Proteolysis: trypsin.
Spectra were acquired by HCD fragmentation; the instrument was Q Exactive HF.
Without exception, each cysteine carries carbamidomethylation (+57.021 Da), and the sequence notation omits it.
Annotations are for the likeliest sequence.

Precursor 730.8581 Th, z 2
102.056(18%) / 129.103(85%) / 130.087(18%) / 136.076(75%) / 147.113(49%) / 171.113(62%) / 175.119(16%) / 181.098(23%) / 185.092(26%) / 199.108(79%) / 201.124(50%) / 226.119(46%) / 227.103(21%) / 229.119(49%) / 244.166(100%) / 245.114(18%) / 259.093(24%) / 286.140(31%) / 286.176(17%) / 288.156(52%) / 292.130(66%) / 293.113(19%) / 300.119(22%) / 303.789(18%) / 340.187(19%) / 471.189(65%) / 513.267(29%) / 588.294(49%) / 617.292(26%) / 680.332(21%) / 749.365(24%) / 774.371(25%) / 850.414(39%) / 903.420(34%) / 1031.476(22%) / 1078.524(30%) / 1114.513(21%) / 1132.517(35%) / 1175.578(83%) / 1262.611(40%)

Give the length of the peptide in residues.
Residue count: 14.

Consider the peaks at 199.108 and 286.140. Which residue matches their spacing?
For a gap of 87.032, the match is serine (S), with residue mass 87.032.

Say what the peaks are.
147.113 -> y1 +K | 244.166 -> y2 +P | 749.365 -> y7 | 850.414 -> y8 +T | 1078.524 -> y10 +DL | 1175.578 -> y11 +P | 588.294 -> y11(2+) | 1262.611 -> y12 +S | 680.332 -> y13(2+) +P | 199.108 -> b2 +TP | 286.140 -> b3 +S | 129.103 -> y1-H2O | 130.087 -> y1-NH3 | 181.098 -> b2-H2O | 171.113 -> a2 | 185.092 -> int. PS | 201.124 -> int. DL-CO | 227.103 -> int. EP | 229.119 -> int. DL | 300.119 -> int. SPD | 102.056 -> imm E

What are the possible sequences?
TPSPDLTTTSSEPK
Estimated confidence: very high

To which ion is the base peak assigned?
m/z 244.166 represents y2, namely the last 2 residues (PK), charge 1+.

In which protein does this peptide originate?
RanBP-type and C3HC4-type zinc finger-containing protein 1 (LOC116304755, A0A6P8IU05, Actinia tenebrosa), residues 700 to 713.

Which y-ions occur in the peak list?
y1, y2, y7, y8, y10, y11, y12 and y13.